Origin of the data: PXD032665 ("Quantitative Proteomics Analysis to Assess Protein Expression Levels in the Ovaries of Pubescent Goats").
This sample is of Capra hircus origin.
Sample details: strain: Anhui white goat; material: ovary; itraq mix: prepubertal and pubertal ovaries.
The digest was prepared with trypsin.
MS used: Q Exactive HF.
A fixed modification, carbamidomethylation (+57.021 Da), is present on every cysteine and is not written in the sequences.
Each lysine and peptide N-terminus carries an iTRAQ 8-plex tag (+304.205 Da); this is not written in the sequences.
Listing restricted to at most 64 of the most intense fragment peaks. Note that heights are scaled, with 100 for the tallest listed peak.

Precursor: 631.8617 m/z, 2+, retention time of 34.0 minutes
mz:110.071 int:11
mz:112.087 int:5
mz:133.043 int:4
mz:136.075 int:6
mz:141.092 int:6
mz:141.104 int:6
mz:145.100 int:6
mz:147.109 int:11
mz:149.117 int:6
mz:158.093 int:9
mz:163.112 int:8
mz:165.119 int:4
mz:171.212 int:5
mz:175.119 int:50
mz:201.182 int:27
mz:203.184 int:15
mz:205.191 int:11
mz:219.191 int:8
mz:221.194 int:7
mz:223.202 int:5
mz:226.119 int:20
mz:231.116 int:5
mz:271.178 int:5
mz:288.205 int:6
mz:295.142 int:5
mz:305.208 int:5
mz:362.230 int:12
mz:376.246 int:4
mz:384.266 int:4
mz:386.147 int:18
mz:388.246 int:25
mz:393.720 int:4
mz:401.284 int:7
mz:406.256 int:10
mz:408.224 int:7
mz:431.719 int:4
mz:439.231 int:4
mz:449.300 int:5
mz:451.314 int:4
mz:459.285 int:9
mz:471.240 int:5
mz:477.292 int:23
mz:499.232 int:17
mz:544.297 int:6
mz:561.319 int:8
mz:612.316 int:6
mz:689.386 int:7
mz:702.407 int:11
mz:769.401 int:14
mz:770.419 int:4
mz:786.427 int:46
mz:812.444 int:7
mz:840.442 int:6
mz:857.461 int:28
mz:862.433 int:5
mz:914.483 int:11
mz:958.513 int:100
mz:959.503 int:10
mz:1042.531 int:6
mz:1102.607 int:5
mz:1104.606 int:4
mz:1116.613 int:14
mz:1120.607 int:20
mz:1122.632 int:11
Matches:
1) TAPQCLLR [99%]
Error: -2.5 ppm; Matched intensity: 58%; Bonds covered: 7 of 7; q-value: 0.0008; Protein match: Ubiquitin-conjugating enzyme E2 Z (UBE2Z, A0A452DQ27); Residues: 98-105; Organism: Capra hircus; Order not fixed by the main ion series: none
Ions assigned: 175.119 = y1 | 288.205 = y2 | 401.284 = y3 | 561.319 = y4 | 689.386 = y5 | 786.427 = y6 | 393.720 = y6++ | 857.461 = y7 | 406.256 = b1 | 477.292 = b2 | 702.407 = b4 | 862.433 = b5 | 158.093 = y1-NH3 | 271.178 = y2-NH3 | 384.266 = y3-NH3 | 544.297 = y4-NH3 | 769.401 = y6-NH3 | 840.442 = y7-NH3 | 459.285 = b2-H2O | 958.513 = b6-NH3 | 449.300 = a2 | 226.119 = internal PQ | 386.147 = internal PQC | 499.232 = internal PQCL | 612.316 = internal PQCLL | 112.087 = Imm-R-NH3 | 133.043 = Imm-C(cam)